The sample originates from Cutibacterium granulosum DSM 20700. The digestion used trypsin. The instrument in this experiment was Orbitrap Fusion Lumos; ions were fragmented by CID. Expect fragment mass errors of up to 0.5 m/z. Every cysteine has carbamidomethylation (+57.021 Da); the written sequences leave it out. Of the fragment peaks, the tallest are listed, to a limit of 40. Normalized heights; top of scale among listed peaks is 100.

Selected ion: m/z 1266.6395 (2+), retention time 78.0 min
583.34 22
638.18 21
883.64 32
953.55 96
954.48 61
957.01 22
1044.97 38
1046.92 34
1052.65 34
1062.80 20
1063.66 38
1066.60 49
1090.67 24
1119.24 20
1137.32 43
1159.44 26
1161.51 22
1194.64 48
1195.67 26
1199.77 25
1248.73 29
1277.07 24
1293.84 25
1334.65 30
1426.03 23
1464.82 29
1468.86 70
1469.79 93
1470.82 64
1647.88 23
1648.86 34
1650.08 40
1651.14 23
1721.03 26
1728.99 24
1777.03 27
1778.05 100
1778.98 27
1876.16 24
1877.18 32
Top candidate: EAAN(+0.98)GLVVGAGN(+0.98)ALVQIGSETDFVAK
ID confidence: 0.80
Interpreted peaks:
ion	m/z
b10	883.64
y9	953.55
y9 13C	954.48
y10	1066.60
y11	1194.64
y11 13C	1195.67
y12	1293.84
y16	1650.08
y16 13C	1651.14
y17	1721.03
y18	1778.05
y18 13C	1778.98
y19	1877.18